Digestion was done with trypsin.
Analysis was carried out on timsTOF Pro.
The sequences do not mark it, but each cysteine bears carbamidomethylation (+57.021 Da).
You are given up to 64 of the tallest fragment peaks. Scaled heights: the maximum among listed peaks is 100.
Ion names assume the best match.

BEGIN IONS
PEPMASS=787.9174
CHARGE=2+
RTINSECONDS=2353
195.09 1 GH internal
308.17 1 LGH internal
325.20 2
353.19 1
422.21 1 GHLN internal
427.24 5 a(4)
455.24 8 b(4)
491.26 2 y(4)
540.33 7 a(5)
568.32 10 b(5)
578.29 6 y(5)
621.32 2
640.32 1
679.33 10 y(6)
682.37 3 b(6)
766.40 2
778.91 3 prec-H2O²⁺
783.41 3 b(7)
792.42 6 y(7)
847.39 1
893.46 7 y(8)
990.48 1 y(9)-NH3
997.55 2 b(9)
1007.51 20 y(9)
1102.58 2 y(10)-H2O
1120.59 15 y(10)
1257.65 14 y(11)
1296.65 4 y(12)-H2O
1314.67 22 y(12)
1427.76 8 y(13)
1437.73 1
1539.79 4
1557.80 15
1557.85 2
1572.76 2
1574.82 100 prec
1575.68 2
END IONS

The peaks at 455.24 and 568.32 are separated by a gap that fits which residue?
The peaks are 113.08 apart, matching leucine or isoleucine (L/I) with residue mass 113.08.

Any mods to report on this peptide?
The answer is no.

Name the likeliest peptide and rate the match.
FLGHLNTLTSTSQR
Posterior probability: 99%

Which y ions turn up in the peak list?
y4, y5, y6, y7, y8, y9, y10, y11, y12 and y13.

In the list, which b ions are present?
b4, b5, b6, b7 and b9.

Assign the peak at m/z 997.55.
You are looking at b(9) at m/z 997.55, which corresponds to the first 9 residues (FLGHLNTLT), charge 1+.